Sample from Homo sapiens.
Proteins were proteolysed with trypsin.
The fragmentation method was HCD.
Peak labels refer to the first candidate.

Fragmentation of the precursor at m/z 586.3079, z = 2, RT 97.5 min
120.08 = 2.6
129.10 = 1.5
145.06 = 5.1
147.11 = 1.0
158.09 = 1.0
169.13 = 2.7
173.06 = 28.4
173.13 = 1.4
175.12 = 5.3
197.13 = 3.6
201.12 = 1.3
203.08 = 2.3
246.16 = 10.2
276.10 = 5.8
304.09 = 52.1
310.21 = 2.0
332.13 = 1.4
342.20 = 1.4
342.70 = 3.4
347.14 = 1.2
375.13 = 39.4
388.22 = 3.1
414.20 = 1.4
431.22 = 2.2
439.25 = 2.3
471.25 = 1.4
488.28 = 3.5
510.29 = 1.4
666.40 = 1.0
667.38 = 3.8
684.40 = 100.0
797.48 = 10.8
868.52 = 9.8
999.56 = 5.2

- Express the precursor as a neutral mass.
  Neutral mass = 2 × (m/z − 1.00728) = 1170.601 Da.

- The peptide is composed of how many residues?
  10 residues long.

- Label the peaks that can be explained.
  a1: 145.06
y1-NH3: 158.09
int. PV-CO: 169.13
b1: 173.06
y1: 175.12
int. PV: 197.13
int. MA: 203.08
y2: 246.16
a2: 276.10
b2: 304.09
int. IPV: 310.21
int. VLE: 342.20
y6^2+: 342.70
a3: 347.14
b3: 375.13
int. PVLE: 439.25
y4-NH3: 471.25
y4: 488.28
int. PVLEA: 510.29
y6-H2O: 666.40
y6-NH3: 667.38
y6: 684.40
y7: 797.48
y8: 868.52
y9: 999.56

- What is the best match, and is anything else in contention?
  (carb)-EMAIPVLEAR
Reliability: 99%

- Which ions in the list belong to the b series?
  b1, b2 and b3.

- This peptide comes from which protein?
  Delta-1-pyrroline-5-carboxylate synthase (ALDH18A1, P54886), residues 150 to 159.